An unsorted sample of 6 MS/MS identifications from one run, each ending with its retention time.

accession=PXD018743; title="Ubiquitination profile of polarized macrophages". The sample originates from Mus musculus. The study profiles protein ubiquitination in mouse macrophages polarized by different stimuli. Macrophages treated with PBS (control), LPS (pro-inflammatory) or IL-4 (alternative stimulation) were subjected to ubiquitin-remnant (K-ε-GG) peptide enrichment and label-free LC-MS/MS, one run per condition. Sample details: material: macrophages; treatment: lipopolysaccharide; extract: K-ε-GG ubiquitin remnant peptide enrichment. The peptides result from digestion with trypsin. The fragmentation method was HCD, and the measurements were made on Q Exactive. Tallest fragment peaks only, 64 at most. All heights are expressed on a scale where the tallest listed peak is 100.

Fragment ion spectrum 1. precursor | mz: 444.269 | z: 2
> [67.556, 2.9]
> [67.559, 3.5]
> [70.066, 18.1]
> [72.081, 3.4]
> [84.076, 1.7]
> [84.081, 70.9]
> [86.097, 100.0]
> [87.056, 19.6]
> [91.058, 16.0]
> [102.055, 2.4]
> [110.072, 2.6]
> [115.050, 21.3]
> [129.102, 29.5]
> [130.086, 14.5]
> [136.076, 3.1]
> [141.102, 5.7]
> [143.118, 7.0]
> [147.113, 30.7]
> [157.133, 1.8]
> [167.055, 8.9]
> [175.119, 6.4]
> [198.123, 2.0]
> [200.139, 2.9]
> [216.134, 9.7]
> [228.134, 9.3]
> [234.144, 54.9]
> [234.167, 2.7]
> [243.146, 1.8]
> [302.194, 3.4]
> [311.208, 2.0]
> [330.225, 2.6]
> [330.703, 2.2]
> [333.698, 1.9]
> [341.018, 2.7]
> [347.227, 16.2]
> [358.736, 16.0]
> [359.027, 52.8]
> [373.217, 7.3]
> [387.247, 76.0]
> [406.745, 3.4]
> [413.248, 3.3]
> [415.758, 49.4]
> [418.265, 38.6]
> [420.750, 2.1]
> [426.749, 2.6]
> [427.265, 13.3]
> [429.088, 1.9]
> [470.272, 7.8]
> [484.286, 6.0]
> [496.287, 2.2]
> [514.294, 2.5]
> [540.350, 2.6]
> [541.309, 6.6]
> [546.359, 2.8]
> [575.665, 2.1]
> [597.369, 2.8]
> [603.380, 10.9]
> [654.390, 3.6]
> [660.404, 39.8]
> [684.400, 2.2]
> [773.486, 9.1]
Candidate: GGLK[GG]ALSK (prob. 0.99)
Matched peaks:
- y1, 147.113
- y2, 234.144
- y3, 347.227
- y4, 418.265
- y5, 660.404
- y5^2, 330.703
- y6, 773.486
- y6^2, 387.247
- y7^2, 415.758
- b2, 115.050
- b3, 228.134
- b4, 470.272
- b5, 541.309
- b6, 654.390
- y1-H2O, 129.102
- y1-NH3, 130.086
- y2-H2O, 216.134
- a2, 87.056
- a3, 200.139
- internal-GLK[GG], 413.248
- internal-LK[GG]A, 427.265
- internal-GLK[GG]A, 484.286
- internal-K[GG]ALS, 514.294
- internal-LK[GG]AL, 540.350
- immonium K-NH3, 84.081
- immonium L/I, 86.097
tR = 26.5 min

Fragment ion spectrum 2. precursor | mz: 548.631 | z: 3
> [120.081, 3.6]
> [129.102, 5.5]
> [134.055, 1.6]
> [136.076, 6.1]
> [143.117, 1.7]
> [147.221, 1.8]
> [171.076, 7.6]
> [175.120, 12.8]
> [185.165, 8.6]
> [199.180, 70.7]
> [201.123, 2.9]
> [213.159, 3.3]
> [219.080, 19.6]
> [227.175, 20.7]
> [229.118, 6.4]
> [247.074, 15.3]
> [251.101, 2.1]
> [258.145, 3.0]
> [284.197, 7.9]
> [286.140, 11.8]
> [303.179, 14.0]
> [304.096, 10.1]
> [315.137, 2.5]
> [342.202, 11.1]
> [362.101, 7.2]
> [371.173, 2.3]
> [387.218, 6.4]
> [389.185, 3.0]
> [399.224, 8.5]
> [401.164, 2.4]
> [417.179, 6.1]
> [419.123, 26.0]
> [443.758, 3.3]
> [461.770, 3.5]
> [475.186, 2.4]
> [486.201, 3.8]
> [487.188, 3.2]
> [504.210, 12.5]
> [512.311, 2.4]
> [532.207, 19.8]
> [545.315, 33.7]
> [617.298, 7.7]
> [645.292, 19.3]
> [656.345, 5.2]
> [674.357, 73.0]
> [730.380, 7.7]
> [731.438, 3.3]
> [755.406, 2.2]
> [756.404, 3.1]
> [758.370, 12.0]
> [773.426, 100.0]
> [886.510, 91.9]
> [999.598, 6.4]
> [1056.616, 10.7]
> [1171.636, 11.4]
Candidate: LLDMDGIIVEK[GG]QR (prob. 0.99)
Matched peaks:
- y1, 175.120
- y2, 303.179
- y3, 545.315
- y4, 674.357
- y5, 773.426
- y5^2, 387.218
- y6, 886.510
- y6^2, 443.758
- y7, 999.598
- y8, 1056.616
- y9, 1171.636
- b2, 227.175
- b3, 342.202
- b6, 645.292
- b7, 758.370
- y4-H2O, 656.345
- y5-NH3, 756.404
- a2, 199.180
- a6, 617.298
- a7, 730.380
- internal-IV-CO, 185.165
- internal-LD-CO, 201.123
- internal-IV, 213.159
- internal-DM-CO, 219.080
- internal-LD, 229.118
- internal-DM, 247.074
- internal-GII, 284.197
- internal-DGI, 286.140
- internal-MDG, 304.096
- internal-DMD, 362.101
- internal-DGII, 399.224
- internal-MDGI, 417.179
- internal-DMDG, 419.123
- internal-LDMD, 475.186
tR = 59.1 min

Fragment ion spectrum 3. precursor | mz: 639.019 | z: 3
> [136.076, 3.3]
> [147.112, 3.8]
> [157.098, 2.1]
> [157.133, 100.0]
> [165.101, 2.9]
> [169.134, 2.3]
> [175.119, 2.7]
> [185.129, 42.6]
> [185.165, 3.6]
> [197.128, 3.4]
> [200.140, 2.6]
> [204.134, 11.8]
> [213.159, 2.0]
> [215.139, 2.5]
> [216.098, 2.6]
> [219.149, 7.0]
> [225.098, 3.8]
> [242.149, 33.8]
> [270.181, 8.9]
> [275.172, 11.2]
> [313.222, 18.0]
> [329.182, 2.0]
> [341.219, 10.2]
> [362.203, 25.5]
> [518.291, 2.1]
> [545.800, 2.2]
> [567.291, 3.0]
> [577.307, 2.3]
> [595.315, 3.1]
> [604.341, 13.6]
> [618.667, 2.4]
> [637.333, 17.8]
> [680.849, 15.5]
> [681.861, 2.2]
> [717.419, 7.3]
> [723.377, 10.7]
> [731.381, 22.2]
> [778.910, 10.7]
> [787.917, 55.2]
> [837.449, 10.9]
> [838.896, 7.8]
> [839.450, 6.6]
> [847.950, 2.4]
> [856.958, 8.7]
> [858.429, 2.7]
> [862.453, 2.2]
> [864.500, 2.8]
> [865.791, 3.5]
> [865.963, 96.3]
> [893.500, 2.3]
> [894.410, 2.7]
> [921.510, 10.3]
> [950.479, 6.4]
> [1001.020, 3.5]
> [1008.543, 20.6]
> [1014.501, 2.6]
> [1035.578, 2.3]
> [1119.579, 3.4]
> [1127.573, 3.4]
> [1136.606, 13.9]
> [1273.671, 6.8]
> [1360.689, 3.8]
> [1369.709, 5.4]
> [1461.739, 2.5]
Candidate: ALGVLTSHQSGFLK[GG]SAGK (prob. 0.99)
Matched peaks:
- y1, 147.112
- y2, 204.134
- y3, 275.172
- y4, 362.203
- y5, 604.341
- y6, 717.419
- y7, 864.500
- y8, 921.510
- y9, 1008.543
- y10, 1136.606
- y11, 1273.671
- y11^2, 637.333
- y12, 1360.689
- y12^2, 680.849
- y13, 1461.739
- y13^2, 731.381
- y14^2, 787.917
- y15^2, 837.449
- y16^2, 865.963
- b2, 185.129
- b3, 242.149
- b4, 341.219
- y10-NH3, 1119.579
- y14-H2O^2, 778.910
- y16-H2O^2, 856.958
- b16-NH3^2, 847.950
- a2, 157.133
- a4, 313.222
- internal-GV, 157.098
- internal-VL-CO, 185.165
- internal-LT-H2O, 197.128
- internal-VL, 213.159
- internal-LT, 215.139
- internal-QS, 216.098
- internal-SH, 225.098
- internal-LGV, 270.181
tR = 47.5 min

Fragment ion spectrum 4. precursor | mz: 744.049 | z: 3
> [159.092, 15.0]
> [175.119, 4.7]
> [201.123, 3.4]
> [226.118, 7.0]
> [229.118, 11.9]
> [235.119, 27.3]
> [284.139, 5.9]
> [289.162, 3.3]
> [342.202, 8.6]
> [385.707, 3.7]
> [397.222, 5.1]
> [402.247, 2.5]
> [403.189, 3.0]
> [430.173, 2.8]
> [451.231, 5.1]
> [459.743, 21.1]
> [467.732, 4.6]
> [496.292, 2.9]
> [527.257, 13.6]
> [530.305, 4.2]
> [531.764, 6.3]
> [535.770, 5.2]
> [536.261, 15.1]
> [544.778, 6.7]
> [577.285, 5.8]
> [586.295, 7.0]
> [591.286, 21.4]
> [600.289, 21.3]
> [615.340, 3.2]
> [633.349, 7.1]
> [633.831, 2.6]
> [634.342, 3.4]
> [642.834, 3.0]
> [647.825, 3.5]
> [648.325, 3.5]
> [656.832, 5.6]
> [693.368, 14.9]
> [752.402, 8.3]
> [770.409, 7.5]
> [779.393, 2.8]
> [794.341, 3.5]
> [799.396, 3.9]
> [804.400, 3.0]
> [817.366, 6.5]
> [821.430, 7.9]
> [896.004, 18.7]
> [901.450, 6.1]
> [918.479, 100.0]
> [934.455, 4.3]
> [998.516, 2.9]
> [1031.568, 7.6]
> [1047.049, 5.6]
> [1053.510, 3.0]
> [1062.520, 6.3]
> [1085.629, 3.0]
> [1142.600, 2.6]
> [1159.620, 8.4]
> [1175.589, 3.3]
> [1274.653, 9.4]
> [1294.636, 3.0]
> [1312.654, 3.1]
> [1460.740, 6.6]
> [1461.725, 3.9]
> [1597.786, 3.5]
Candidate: HPWIVHWDQLPQYQLNR (prob. 0.99)
Matched peaks:
- y1, 175.119
- y2, 289.162
- y3, 402.247
- y4, 530.305
- y5, 693.368
- y6, 821.430
- y7, 918.479
- y7^2, 459.743
- y8, 1031.568
- y9, 1159.620
- y10, 1274.653
- y11, 1460.740
- y12, 1597.786
- y12^2, 799.396
- y15^2, 998.516
- y16^2, 1047.049
- b2, 235.119
- b5, 633.349
- b6, 770.409
- b6^2, 385.707
- b8^2, 536.261
- b9^2, 600.289
- b10, 1312.654
- b10^2, 656.832
- y6-NH3, 804.400
- y7-NH3, 901.450
- y7-NH3^2, 451.231
- y9-NH3, 1142.600
- b3-H2O, 403.189
- b5-H2O, 615.340
- b6-H2O, 752.402
- b8-H2O, 1053.510
- b8-H2O^2, 527.257
- b9-H2O^2, 591.286
- b10-H2O, 1294.636
- b10-H2O^2, 647.825
- b10-NH3^2, 648.325
- internal-PQ, 226.118
- internal-PW, 284.139
- internal-PWI, 397.222
- internal-WDQ, 430.173
- internal-PWIV, 496.292
- immonium W, 159.092
tR = 65.8 min

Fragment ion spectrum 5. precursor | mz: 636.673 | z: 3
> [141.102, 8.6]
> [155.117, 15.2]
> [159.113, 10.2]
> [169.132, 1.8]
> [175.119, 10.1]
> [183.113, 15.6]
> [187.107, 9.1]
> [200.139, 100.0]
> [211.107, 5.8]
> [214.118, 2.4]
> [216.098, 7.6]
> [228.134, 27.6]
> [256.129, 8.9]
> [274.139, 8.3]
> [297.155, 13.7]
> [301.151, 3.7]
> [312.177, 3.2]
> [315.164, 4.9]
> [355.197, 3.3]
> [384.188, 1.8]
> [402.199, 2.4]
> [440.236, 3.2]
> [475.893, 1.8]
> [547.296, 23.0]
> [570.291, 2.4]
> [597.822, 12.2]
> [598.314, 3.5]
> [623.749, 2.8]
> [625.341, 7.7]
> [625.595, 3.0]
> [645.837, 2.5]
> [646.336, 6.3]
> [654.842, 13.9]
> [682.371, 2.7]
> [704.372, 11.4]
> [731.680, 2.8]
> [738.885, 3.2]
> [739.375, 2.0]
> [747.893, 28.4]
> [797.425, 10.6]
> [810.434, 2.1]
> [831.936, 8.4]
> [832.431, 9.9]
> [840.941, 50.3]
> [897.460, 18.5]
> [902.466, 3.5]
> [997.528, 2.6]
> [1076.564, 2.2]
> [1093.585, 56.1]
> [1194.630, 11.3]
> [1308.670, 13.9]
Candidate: NISVSVNTPVSQK[GG]QHR (prob. 0.99)
Matched peaks:
- y1, 175.119
- y2, 312.177
- y3, 440.236
- y4, 682.371
- y5, 810.434
- y6, 897.460
- y8, 1093.585
- y8^2, 547.296
- y9, 1194.630
- y9^2, 597.822
- y10, 1308.670
- y10^2, 654.842
- y11^2, 704.372
- y12^2, 747.893
- y13^2, 797.425
- y14^2, 840.941
- b2, 228.134
- b3, 315.164
- y8-NH3, 1076.564
- y10-H2O^2, 645.837
- y10-NH3^2, 646.336
- y12-H2O^2, 738.885
- y12-NH3^2, 739.375
- y14-H2O^2, 831.936
- y14-NH3^2, 832.431
- b2-NH3, 211.107
- b3-H2O, 297.155
- a2, 200.139
- internal-SV-CO, 159.113
- internal-SV, 187.107
- internal-VN, 214.118
- internal-NT, 216.098
- internal-SVS-H2O, 256.129
- internal-SVS, 274.139
- internal-SVN, 301.151
- internal-SVNT, 402.199
tR = 35.3 min

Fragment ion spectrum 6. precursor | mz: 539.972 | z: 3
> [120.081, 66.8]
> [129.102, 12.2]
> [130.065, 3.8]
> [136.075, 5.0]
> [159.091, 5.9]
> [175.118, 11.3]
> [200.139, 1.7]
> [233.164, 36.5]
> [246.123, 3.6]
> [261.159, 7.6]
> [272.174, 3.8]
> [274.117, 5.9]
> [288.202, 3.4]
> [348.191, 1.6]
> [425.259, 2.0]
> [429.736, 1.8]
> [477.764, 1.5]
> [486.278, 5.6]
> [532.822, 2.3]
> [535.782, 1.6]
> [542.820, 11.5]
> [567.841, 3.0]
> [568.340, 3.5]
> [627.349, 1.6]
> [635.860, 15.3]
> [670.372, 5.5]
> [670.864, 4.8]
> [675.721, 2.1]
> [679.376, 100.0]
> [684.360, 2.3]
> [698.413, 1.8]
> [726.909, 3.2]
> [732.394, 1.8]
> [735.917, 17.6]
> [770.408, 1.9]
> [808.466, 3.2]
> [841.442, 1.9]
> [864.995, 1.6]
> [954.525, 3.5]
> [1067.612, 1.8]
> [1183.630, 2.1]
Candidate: FLSWILNRYHIR (prob. 0.99)
Matched peaks:
- y1, 175.118
- y2, 288.202
- y3, 425.259
- y6^2, 429.736
- y7^2, 486.278
- y8^2, 542.820
- y9^2, 635.860
- y10^2, 679.376
- y11^2, 735.917
- b2, 261.159
- b3, 348.191
- y6-NH3, 841.442
- y7-NH3, 954.525
- y7-NH3^2, 477.764
- y8-NH3, 1067.612
- y9-NH3^2, 627.349
- y10-H2O^2, 670.372
- y10-NH3^2, 670.864
- y11-H2O^2, 726.909
- a2, 233.164
- internal-SW-CO, 246.123
- internal-SW, 274.117
- immonium F, 120.081
- immonium Y, 136.075
- immonium W, 159.091
tR = 68.1 min